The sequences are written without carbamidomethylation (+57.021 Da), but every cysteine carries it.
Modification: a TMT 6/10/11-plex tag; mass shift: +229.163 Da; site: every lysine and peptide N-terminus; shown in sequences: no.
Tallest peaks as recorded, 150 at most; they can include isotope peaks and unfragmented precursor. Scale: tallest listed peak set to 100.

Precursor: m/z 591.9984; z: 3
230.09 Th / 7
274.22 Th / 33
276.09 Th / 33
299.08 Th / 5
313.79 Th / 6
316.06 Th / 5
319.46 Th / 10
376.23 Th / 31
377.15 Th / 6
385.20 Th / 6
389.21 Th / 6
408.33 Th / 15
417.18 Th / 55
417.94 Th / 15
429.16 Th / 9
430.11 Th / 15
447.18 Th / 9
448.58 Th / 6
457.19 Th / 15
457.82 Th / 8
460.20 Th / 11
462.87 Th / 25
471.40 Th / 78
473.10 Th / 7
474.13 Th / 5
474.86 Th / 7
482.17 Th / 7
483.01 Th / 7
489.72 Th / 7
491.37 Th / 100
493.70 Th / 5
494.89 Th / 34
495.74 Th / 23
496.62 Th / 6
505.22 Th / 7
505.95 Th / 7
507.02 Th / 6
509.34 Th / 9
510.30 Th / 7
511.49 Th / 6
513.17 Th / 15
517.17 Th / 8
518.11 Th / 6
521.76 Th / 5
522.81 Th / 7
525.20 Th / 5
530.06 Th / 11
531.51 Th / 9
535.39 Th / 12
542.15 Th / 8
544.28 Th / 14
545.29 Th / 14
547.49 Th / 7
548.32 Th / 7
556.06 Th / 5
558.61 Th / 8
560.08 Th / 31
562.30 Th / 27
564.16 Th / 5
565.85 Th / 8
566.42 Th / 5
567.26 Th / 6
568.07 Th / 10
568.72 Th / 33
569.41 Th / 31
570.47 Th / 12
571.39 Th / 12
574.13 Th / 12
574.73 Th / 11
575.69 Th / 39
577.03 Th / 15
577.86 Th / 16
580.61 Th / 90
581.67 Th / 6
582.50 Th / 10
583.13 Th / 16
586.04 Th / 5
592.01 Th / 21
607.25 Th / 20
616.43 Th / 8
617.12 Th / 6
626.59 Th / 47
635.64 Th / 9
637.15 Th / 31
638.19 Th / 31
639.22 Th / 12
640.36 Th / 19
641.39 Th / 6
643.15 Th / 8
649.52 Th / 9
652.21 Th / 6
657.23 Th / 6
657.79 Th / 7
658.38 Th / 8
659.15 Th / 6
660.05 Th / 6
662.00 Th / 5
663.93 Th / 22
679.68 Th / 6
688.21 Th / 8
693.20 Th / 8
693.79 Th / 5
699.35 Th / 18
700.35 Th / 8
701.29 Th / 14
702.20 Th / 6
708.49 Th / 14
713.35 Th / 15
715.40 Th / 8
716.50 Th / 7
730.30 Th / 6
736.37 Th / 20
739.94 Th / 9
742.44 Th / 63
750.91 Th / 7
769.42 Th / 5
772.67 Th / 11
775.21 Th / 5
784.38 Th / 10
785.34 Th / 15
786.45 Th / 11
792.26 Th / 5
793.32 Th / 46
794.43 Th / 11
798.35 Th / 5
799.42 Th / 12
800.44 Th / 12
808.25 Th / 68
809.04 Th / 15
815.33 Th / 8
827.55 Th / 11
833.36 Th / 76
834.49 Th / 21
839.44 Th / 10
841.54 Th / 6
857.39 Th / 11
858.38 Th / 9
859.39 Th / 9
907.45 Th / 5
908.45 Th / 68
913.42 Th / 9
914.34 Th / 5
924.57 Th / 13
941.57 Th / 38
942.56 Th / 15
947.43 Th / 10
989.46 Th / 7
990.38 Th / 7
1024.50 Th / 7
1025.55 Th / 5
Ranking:
1. IGIISNNPEFADVR (prob. 99%)
Modifications: only the fixed ones | Elemental formula: C76[13C]4H129N20[15N]O24 | Calculated mass: 1772.9624 Da | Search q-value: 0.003 | Species: Escherichia coli | Neutral mass: 1772.973 Da | Cleavage: one end was not made by the enzyme | Stretches of unproven order: I1-G2, V13-R14
Annotation: 471.40: b7^2, 833.36: y7, 417.18: y7^2, 626.59: b4, 941.57: b7, 274.22: y2, 834.49: y7 isotope, 736.37: y6, 607.25: y5, 713.35: b5, 942.56: b7 isotope, 460.20: y4, 827.55: b6, 574.73: y10^2, 947.43: y8, 531.51: y9^2, 688.21: y12^2, 389.21: y3

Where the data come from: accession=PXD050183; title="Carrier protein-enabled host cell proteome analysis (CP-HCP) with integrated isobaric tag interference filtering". Sample species: Escherichia coli. Sample conditions: strain: DH5-alpha; material: cell lysate digest; medium: LB broth. The peptides come from proteins digested with trypsin. Instrument and fragmentation method: Orbitrap Fusion, CID. Fragment m/z values are accurate only to about 0.5.